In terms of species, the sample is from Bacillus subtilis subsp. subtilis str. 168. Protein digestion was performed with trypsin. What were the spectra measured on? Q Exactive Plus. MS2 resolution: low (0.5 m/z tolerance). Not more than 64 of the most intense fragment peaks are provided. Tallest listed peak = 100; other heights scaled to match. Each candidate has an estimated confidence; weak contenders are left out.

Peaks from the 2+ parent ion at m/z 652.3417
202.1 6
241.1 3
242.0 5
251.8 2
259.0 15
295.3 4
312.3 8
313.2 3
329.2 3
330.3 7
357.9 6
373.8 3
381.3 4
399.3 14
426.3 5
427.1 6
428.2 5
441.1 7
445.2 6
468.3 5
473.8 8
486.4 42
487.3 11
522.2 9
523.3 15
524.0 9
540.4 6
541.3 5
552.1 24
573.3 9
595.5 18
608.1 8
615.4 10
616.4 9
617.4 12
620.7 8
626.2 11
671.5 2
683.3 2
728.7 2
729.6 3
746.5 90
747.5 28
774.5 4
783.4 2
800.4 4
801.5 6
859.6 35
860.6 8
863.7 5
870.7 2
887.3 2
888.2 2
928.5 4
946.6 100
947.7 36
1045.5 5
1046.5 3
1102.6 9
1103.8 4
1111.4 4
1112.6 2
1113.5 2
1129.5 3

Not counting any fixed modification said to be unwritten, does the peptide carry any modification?
Nope.

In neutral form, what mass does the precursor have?
Mass (neutral) 1302.669 Da, computed as (m/z − 1.00728) × 2.

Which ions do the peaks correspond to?
y(2) +HR: 312.3
y(3) +S: 399.3
y(4) +S: 486.4
y(6) +LF: 746.5
y(6)++: 373.8
y(7) +I: 859.6
y(8) +S: 946.6
y(8)++: 473.8
y(9)++ +V: 523.3
y(10) +G: 1102.6
y(10)++: 552.1
y(11)++ +S: 595.5
b(2) +NS: 202.1
b(3) +G: 259.0
b(5) +VS: 445.2
b(7) +IL: 671.5
y(3)-H2O: 381.3
y(4)-H2O: 468.3
y(5)-H2O: 615.4
y(8)-H2O: 928.5
b(6)-H2O: 540.4
b(8)-H2O: 800.4
b(8)-NH3: 801.5
a(4): 330.3
y(4) iso1: 487.3
y(6) iso1: 747.5
y(7) iso1: 860.6
y(8) iso1: 947.7
y(10) iso1: 1103.8

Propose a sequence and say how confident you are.
NSGVSILFSSHR, probability 99%